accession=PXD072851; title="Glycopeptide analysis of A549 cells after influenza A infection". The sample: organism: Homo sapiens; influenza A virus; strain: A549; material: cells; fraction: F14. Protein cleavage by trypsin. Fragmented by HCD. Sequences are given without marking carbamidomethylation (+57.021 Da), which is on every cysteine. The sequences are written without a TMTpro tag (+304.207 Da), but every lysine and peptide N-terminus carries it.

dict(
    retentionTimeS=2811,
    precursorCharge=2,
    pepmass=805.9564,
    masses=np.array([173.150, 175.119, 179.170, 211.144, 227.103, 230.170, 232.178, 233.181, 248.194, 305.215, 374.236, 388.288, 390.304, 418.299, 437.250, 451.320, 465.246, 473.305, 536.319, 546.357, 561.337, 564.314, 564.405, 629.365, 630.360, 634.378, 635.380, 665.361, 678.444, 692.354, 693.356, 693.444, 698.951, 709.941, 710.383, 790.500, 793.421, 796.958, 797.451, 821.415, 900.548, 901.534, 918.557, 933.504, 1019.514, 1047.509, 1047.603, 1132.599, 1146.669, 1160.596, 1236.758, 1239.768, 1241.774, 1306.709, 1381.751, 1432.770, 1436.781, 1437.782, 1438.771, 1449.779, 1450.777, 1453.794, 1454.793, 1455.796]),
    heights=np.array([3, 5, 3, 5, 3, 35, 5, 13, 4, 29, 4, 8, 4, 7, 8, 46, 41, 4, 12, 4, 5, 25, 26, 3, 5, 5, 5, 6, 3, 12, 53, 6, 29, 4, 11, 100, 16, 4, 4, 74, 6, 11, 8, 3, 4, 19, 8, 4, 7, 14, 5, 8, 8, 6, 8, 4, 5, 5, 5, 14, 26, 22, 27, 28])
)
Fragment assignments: y1 +K (451.320) | y2 +L (564.405) | y3 +E (693.444) | y4 +P (790.500) | y5 +Q (918.557) | y6 +E (1047.603) | y7 +V (1146.669) | b1 +C (465.246) | b2 +V (564.314) | b3 +E (693.356) | b4 +Q (821.415) | b6 +PE (1047.509) | b7 +L (1160.596) | y5-H2O (900.548) | y5-NH3 (901.534) | a1 (437.250) | a2 (536.319) | a3 (665.361) | a4 (793.421) | a6 (1019.514) | a7 (1132.599) | precursor-H2O^2 (796.958) | precursor-NH3^2 (797.451) | internal PE (227.103) | intact tag (305.215)
Candidates: {"CVEQPELK": 0.99}
PTMs: only the fixed ones
Formula: C58[13C]14H121N13[15N]4O21S
Calculated mass: 1609.8995 Da
Share of listed intensity explained: 60%
Cleavages seen: 7 of 7
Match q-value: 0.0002
Protein's organism: Homo sapiens
Precursor neutral mass: 1609.898 Da